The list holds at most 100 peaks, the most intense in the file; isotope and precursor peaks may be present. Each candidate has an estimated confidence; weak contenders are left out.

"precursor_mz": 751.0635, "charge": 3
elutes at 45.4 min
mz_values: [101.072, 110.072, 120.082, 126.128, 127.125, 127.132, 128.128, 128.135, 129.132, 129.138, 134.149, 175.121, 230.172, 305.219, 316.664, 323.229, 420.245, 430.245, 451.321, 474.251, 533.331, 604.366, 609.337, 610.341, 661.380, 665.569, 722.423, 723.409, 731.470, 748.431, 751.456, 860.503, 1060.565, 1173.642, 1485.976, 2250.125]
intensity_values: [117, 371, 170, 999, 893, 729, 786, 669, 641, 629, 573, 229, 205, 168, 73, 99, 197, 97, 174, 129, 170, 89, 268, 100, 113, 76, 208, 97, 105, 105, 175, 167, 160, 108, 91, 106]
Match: (tmtpro)-DLQSSNQLSDHISSLFR (confidence 75%); else (tmtpro)-DLQSSNQLSNHISSLFR at M+1 (confidence 15%)
More than one peptide fits the precursor and some of the fragments.
What each peak is (top candidate): 101.072 immonium Q | 110.072 immonium H | 120.082 immonium F | 126.128 reporter ion | 127.125 reporter ion | 127.132 reporter ion | 128.128 reporter ion | 128.135 reporter ion | 129.132 reporter ion | 129.138 reporter ion | 134.149 reporter ion | 175.121 y_1 | 305.219 tag ion | 420.245 b_1 | 430.245 y_7 2+ | 533.331 b_2 | 609.337 y_5 | 610.341 y_5 isotope | 661.380 b_3 | 722.423 y_6 | 748.431 b_4

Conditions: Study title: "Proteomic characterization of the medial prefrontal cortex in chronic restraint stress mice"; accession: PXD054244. Organism: Mus musculus. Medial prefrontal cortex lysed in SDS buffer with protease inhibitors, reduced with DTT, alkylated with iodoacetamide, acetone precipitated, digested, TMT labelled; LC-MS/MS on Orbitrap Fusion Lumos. Sample conditions: material: medial prefrontal cortex. The digest was prepared with trypsin. Source instrument: Orbitrap Fusion Lumos.